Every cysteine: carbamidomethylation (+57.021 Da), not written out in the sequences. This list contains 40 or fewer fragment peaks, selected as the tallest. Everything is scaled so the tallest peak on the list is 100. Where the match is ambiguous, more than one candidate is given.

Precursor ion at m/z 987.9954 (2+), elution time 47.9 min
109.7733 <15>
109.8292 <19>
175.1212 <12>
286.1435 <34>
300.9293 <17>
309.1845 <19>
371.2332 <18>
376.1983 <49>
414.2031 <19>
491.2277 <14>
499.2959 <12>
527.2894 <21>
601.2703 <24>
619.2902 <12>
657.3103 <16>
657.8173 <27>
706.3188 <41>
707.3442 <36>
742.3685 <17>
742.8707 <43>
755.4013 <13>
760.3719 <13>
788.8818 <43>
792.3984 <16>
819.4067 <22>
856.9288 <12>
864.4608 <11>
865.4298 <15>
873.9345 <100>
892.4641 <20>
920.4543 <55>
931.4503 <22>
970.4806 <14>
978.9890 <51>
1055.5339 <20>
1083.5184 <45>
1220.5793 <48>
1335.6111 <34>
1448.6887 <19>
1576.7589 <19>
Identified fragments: 873.9345 -> y16^2 | 920.4543 -> y8 | 978.9890 -> parent-H2O^2 | 376.1983 -> y3 | 1220.5793 -> y10 | 1083.5184 -> y9 | 788.8818 -> y14^2 | 706.3188 -> y6 | 286.1435 -> b3 | 1335.6111 -> y11 | 931.4503 -> y17^2 | 819.4067 -> y7 | 527.2894 -> b6 | 892.4641 -> b9 | 1055.5339 -> b10 | 1576.7589 -> y14 | 1448.6887 -> y12 | 865.4298 -> y16-NH3^2 | 491.2277 -> y4 | 760.3719 -> y13^2 | 755.4013 -> b8 | 499.2959 -> a6 | 619.2902 -> y5 | 175.1212 -> y1
ID: IDGIGALDHYTLSQDNSR (prob. 99%)
Molecular formula: C83H131N25O31
Calculated mass: 1973.9443 Da
Mass error: +16.2 ppm
Explained intensity: 69%
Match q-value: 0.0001
Observed mass: 1973.976 Da
Stretches of unproven order: N16-S17

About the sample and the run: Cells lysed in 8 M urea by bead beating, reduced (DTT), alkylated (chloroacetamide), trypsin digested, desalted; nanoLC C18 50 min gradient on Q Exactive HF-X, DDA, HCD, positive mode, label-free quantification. Peptides were produced with trypsin as the protease. The measurements used Q Exactive HF-X as the mass spectrometer and HCD for fragmentation.